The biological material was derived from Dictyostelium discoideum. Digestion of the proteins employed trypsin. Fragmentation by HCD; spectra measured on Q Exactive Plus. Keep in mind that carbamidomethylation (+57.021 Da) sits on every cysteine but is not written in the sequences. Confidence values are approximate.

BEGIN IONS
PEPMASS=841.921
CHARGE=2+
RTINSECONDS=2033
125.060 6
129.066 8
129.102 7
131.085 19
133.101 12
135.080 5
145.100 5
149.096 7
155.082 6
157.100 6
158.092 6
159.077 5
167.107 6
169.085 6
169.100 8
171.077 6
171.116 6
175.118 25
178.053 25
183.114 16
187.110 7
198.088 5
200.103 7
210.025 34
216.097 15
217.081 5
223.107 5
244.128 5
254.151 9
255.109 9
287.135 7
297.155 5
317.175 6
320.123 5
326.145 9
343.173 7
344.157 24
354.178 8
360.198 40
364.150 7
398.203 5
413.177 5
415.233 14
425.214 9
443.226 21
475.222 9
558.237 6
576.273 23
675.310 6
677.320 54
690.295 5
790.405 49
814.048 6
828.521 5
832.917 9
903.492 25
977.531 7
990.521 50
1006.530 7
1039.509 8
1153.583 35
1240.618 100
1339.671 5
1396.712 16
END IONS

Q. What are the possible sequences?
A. AGASGVSYSLLTTDNAR, confident

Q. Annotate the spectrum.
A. 175.118 y1, 360.198 y3, 475.222 y4, 576.273 y5, 677.320 y6, 790.405 y7, 903.492 y8, 990.521 y9, 1153.583 y10, 1240.618 y11, 1396.712 y13, 129.066 b2, 200.103 b3, 287.135 b4, 344.157 b5, 443.226 b6, 158.092 y1-NH3, 343.173 y3-NH3, 326.145 b5-H2O, 425.214 b6-H2O, 675.310 b8-H2O, 415.233 a6, 832.917 precursor-H2O²⁺, 159.077 internal AS, 187.110 internal VS, 198.088 internal GAS-H2O, 216.097 internal GAS, 217.081 internal TD, 244.128 internal SGV